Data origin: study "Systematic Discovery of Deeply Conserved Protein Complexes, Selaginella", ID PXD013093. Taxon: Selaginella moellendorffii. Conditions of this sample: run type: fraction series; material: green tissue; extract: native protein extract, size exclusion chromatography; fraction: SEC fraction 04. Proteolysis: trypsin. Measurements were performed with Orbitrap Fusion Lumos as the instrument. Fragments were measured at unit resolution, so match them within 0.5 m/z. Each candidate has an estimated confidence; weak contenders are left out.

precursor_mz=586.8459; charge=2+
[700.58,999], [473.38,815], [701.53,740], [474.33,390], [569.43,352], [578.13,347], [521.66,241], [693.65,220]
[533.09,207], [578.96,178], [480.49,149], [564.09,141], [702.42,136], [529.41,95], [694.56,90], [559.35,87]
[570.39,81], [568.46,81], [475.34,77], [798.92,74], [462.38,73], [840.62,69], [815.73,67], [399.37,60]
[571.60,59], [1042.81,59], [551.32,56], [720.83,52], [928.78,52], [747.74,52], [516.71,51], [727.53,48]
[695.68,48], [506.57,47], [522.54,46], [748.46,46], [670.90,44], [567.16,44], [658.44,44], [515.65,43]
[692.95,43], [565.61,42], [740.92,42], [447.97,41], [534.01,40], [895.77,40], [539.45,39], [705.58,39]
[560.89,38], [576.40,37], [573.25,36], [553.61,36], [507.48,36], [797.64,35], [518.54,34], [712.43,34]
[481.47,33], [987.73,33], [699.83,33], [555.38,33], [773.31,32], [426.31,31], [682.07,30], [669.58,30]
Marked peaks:
473.38 → y4
521.66 → b8++
559.35 → a4
568.46 → y5-H2O
569.43 → b4-H2O
578.13 → p-H2O++
700.58 → b5
797.64 → b6
Shortlist:
1. RW[+31.9898]VILPPFL	fairly confident
Formula: C59H89N13O12
Calculated mass: 1171.6754 Da
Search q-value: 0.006
Neutral mass: 1171.677 Da
Residues the ladder does not order: R1-L5, P7-F8